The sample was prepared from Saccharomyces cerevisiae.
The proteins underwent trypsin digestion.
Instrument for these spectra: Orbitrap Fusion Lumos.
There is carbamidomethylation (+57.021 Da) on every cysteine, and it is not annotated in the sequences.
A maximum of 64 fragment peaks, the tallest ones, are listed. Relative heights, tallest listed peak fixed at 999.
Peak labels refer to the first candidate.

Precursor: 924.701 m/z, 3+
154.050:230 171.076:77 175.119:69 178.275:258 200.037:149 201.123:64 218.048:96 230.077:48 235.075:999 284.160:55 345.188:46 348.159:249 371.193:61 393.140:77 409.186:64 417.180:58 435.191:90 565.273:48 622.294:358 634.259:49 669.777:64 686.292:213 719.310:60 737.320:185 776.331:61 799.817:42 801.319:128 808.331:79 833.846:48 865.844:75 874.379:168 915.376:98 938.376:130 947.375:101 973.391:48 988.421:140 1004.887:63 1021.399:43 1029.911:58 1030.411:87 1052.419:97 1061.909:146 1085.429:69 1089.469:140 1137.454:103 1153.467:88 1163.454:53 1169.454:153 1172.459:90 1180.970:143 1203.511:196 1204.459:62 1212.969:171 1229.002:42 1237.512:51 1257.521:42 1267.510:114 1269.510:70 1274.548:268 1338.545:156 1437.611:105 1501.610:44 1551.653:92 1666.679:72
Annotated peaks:
175.119 → y1
409.186 → y3
686.292 → y6
801.319 → y7
938.376 → y8
1052.419 → y9
1153.467 → y10
1267.510 → y11
634.259 → y11^2+
1338.545 → y12
669.777 → y12^2+
1501.610 → y13
808.331 → y14^2+
865.844 → y15^2+
947.375 → y16^2+
1004.887 → y17^2+
1061.909 → y18^2+
1169.454 → y20^2+
1212.969 → y21^2+
1269.510 → y22^2+
235.075 → b2
348.159 → b3
435.191 → b4
345.188 → y3-CH4SO
565.273 → y5-CH4SO
622.294 → y6-CH4SO
737.320 → y7-CH4SO
874.379 → y8-CH4SO
988.421 → y9-CH4SO
1089.469 → y10-CH4SO
1203.511 → y11-CH4SO
1274.548 → y12-CH4SO
1437.611 → y13-CH4SO
1551.653 → y14-CH4SO
776.331 → y14-CH4SO^2+
799.817 → y14-NH3^2+
1666.679 → y15-CH4SO
833.846 → y15-CH4SO^2+
915.376 → y16-CH4SO^2+
1029.911 → y18-CH4SO^2+
1137.454 → y20-CH4SO^2+
1180.970 → y21-CH4SO^2+
1204.459 → y21-NH3^2+
1237.512 → y22-CH4SO^2+
171.076 → b2-CH4SO
284.160 → b3-CH4SO
371.193 → b4-CH4SO
417.180 → b4-H2O
201.123 → int. IS
230.077 → int. ND
393.140 → int. NDY
1030.411 → y18-CH4SO^2+ M+1
Rank 1: SM(ox)ISSQNDYDNYANTNHDGGYSM(ox)R (confidence 99%)
Molecular formula: C111H162N34O46S2 | Calculated monoisotopic mass: 2771.0824 Da | Intensity explained: 84% | Bonds covered: 18 of 23 | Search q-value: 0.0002 | Species: Saccharomyces cerevisiae | Precursor neutral mass: 2771.081 Da | Stretches of unproven order: S1-M2, S5-Q6, G19-Y21, S22-M23